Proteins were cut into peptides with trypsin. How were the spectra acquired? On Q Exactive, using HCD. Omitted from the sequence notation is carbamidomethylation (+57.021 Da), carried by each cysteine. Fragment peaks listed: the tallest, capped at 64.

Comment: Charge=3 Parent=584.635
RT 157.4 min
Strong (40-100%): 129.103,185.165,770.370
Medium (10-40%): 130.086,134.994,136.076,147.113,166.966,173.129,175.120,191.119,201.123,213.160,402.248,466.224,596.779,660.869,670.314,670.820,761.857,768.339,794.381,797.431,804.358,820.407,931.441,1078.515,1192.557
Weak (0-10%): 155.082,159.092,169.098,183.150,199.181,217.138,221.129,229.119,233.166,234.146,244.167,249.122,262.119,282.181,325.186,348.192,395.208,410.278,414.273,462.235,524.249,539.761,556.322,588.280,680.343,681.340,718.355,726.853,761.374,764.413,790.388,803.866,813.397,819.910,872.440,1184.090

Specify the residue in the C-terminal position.
Arginine, R.

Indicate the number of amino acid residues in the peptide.
Number of residues: 14.

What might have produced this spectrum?
LVSLFNFHNYDNLR, 0.99

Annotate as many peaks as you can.
175.120 is y1, 402.248 is y3, 680.343 is y5, 794.381 is y6, 931.441 is y7, 466.224 is y7(2+), 1078.515 is y8, 539.761 is y8(2+), 1192.557 is y9, 596.779 is y9(2+), 670.314 is y10(2+), 726.853 is y11(2+), 770.370 is y12(2+), 819.910 is y13(2+), 213.160 is b2, 718.355 is y11-NH3(2+), 761.374 is y12-H2O(2+), 761.857 is y12-NH3(2+), 282.181 is b3-H2O, 185.165 is a2, 173.129 is SL-CO internal, 201.123 is SL internal, 262.119 is FN internal, 348.192 is SLF internal, 462.235 is SLFN internal, 136.076 is imm Y, 670.820 is y10(2+) M+1

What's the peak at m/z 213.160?
Peak at m/z 213.160, assigned b2: the first 2 residues (LV), charge 1+.

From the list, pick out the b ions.
b2.

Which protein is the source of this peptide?
Glutaminase liver isoform, mitochondrial (Gls2, Q571F8), residues 454 to 467.

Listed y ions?
y1, y3, y5, y6, y7, y8, y9, y10, y11, y12 and y13.